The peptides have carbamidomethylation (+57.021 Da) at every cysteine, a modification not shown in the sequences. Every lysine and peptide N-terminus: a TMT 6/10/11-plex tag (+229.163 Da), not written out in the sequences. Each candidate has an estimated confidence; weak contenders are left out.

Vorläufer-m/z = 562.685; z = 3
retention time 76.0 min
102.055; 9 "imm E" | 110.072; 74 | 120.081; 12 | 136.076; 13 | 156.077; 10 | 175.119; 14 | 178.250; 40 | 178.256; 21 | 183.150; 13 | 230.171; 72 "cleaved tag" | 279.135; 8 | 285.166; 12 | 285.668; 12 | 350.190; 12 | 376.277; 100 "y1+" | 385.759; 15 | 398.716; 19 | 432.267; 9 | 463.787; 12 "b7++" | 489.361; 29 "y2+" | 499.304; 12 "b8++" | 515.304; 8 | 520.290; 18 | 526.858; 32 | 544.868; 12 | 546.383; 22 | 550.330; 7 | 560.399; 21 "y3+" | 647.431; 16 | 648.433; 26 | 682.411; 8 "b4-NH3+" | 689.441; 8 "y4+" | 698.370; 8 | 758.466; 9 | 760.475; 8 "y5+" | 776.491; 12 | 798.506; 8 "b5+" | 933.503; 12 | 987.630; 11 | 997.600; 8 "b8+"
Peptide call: RIEAVAGAEALK
Estimated probability: 99%
Chemical formula: C69[13C]8H134N18[15N]2O21
Calculated mass: 1685.0241 Da
Matched intensity: 38%
Cleavages seen: 6 of 11
Protein match: Alanine--tRNA ligase (alaS, Q24UT2)

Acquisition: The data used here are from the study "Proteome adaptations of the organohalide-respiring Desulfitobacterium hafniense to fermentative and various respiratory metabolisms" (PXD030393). The sample was taken from Desulfitobacterium hafniense DCB-2. Conditions of this sample: strain: DCB-2; material: cells; extract: OFF-Gel peptide fraction; fraction: 05. The enzyme used for digestion was trypsin. Data were collected with HCD fragmentation on Orbitrap Fusion Lumos.